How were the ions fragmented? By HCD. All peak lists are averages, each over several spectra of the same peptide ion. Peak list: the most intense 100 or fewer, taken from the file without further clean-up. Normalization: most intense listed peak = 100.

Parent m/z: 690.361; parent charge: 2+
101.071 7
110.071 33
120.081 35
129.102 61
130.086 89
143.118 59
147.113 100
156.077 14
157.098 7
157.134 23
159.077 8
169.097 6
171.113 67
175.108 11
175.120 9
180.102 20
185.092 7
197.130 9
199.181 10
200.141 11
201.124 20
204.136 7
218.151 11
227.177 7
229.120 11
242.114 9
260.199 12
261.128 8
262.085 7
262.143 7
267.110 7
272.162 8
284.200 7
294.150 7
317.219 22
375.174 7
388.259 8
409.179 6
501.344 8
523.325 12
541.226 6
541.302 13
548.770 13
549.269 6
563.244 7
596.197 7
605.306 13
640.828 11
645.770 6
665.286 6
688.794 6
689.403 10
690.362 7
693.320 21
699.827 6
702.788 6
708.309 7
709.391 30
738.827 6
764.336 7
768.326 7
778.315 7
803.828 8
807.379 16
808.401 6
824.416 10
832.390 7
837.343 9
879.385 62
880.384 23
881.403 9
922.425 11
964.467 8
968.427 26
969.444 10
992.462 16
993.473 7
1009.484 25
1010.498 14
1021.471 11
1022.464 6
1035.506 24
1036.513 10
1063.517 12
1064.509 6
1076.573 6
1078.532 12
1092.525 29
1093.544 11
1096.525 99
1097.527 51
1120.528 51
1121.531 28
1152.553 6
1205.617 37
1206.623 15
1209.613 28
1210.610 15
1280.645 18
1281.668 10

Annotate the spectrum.
y1 +K 147.113
y2 +I 260.199
y3 +G 317.219
y4 +A 388.259
y5 +L 501.344
y8 +D[Cation:Na]AD 824.416
y10 +GQ 1009.484
y11 +S 1096.525
y11²⁺ 548.770
y12 +I 1209.613
y12²⁺ 605.306
y13 +A 1280.645
y13²⁺ 640.828
b2 +VA 171.113
b3 +I 284.200
b7 693.320
b9 +AD 879.385
b10 +L 992.462
b11 +A 1063.517
b12 +G 1120.528
y1-H2O 129.102
y1-NH3 130.086
y8-NH3 807.379
y11-H2O 1078.532
a2 143.118
a10 964.467
a11 1035.506
a12 1092.525
precursor²⁺ 690.362
internal IS 201.124
internal DL 229.120
internal AIS 272.162
Q immonium 101.071
y11²⁺+i 549.269
b9+i 880.384
b10+i 993.473
y10+i 1010.498
a11+i 1036.513
b11+i 1064.509
a12+i 1093.544
y11+i 1097.527
b12+i 1121.531
y12+i 1210.610
y13+i 1281.668

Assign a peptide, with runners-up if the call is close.
VAISGQDADLAGIK plus a sodium ion in place of a proton (+21.982 Da), site not determined, 0.99